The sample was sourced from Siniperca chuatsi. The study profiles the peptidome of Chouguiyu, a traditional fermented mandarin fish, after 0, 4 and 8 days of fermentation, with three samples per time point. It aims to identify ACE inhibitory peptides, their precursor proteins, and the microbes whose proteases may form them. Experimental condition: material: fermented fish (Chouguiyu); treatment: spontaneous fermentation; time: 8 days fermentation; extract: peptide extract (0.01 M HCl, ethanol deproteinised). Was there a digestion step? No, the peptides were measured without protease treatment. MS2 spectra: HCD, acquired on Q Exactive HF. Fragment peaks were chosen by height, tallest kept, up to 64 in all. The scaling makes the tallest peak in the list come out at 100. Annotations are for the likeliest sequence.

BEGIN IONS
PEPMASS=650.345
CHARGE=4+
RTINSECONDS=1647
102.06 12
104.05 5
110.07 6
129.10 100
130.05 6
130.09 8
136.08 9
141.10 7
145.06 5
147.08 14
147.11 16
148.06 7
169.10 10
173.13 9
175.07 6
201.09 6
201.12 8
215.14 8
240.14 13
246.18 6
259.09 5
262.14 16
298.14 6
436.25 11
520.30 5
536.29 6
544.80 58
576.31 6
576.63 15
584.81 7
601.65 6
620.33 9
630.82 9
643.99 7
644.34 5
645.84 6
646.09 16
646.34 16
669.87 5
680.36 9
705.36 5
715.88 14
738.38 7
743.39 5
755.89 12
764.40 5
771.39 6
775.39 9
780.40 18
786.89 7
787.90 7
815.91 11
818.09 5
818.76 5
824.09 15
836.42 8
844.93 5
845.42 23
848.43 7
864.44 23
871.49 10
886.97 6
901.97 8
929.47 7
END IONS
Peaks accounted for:
147.11 → y1 +K
262.14 → y2 +D
544.80 → y8²⁺
630.82 → y10²⁺ +GD
680.36 → y11²⁺ +V
715.88 → y12²⁺ +A
780.40 → y13²⁺ +E
815.91 → y14²⁺ +A
864.44 → y15²⁺ +P
576.63 → y15³⁺
705.36 → y18³⁺ +KEE
738.38 → y19³⁺ +V
824.09 → y21³⁺ +KE
129.10 → b2²⁺ +KK
871.49 → b7
436.25 → b7²⁺
520.30 → b9²⁺ +PA
584.81 → b10²⁺ +E
620.33 → b11²⁺ +A
669.87 → b12²⁺ +V
755.89 → b14²⁺ +GD
818.09 → b21³⁺
130.09 → y1-NH3
771.39 → y13-H2O²⁺
645.84 → precursor-H2O⁴⁺
646.09 → precursor-NH3⁴⁺
141.10 → internal-PA-CO
169.10 → internal-PA
201.09 → internal-AE
259.09 → internal-EE
298.14 → internal-EPA
102.06 → imm(E)
646.34 → precursor-NH3⁴⁺+i
Proposed peptide: KKEVKEEPAEAVGDWRKNIEDK (firm, 99%)
Modified residues: none; Elemental formula: C113H184N32O38; Theoretical neutral mass: 2597.3449 Da; Cleavages seen: 13 of 21; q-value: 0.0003; Order not fixed by the main ion series: K5-E7, G13-D14, W15-E20